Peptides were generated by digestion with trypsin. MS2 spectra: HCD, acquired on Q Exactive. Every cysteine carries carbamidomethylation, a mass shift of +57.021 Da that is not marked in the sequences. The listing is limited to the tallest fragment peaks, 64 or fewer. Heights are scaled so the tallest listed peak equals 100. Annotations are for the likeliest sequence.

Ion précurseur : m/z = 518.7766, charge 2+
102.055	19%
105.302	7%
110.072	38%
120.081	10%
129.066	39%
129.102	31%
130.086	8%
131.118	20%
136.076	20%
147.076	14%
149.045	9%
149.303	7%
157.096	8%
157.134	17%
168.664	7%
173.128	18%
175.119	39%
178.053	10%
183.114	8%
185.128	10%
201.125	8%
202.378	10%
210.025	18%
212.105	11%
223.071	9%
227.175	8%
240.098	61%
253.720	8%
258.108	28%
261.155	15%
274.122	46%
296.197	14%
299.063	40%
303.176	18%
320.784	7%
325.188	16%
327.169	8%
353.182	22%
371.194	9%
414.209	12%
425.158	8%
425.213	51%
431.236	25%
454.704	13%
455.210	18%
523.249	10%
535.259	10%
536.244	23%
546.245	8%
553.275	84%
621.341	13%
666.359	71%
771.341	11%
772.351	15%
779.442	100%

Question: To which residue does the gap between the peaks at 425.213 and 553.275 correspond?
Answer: For a gap of 128.062, the match is glutamine (Q), with residue mass 128.059.

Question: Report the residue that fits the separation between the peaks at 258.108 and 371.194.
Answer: The difference is 113.086, which corresponds to leucine or isoleucine (L/I), residue mass 113.084.

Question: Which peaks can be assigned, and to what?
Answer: 779.442 = y6, 553.275 = y4, 666.359 = y5, 240.098 = b2-H2O, 425.213 = y3, 175.119 = y1, 258.108 = b2, 536.244 = y4-NH3, 353.182 = b3-H2O, 136.076 = imm Y, 102.055 = a1, 535.259 = y4-H2O, 371.194 = b3, 227.175 = LL internal

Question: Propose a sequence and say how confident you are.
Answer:
1. EQLLQSYR, very high, 98%

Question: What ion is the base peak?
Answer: You are looking at y6 at m/z 779.442, which corresponds to the last 6 residues (LLQSYR), charge 1+.

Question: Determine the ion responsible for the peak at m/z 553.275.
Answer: At m/z 553.275 the ion is y4, which denotes the last 4 residues (QSYR), charge 1+.